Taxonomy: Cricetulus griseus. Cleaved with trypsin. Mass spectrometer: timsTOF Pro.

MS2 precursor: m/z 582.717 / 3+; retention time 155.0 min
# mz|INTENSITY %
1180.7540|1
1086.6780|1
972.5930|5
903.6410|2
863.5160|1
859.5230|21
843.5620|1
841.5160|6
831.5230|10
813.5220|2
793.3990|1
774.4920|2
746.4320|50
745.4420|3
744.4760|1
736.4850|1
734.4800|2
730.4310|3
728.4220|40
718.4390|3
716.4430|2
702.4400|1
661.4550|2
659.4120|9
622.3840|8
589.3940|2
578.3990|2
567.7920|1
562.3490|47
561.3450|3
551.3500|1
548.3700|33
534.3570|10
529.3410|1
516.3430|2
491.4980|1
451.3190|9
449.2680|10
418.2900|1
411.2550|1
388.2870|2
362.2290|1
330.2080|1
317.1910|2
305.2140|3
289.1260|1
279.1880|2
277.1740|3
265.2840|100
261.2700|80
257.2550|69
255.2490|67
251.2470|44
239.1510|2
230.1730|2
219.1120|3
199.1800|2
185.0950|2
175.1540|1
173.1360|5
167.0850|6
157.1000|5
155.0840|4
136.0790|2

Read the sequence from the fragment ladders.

Converting the precursor at m/z 582.717 (3+) to neutral mass gives 1745.129 Da.

y ladder, starting at 19.018 for water plus a proton, read from the C-terminus:
y1 451.3190: +432.3012 = K(+304.21)
y2 548.3700: +97.0510 = P
y3 661.4550: +113.0850 = L/I
Interval from the last y ion to the full peptide (MH+): 1084.68 = a gap, not read here

b ions in order from the N-terminus, measured from a proton (1.007):
b1 362.2290: +361.2217 = G with the terminal +304.21
b2 449.2680: +87.0390 = S
b3 562.3490: +113.0810 = L/I
b4 659.4120: +97.0630 = P
b5 746.4320: +87.0200 = S
b6 859.5230: +113.0910 = L/I
b7 972.5930: +113.0700 = L/I

Given the precursor mass, the b ion at 972.5930 and the y ion at 661.4550 break bonds that are 113.10 apart: L/I

The assignment is (+304.21)-GSLPSLLLLPK(+304.21), and calculation gives its mass as 1745.131 Da. The mass differences alone cannot distinguish L from I.

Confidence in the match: very strong, 99%
Assignments: 746.4320 (b5), 562.3490 (b3), 728.4220 (b5-H2O), 548.3700 (y2), 859.5230 (b6), 831.5230 (a6), 449.2680 (b2), 534.3570 (a3), 659.4120 (b4), 451.3190 (y1), 841.5160 (b6-H2O), 972.5930 (b7), 718.4390 (a5), 305.2140 (intact tag), 661.4550 (y3), 362.2290 (b1), 1180.7540 (b9-H2O)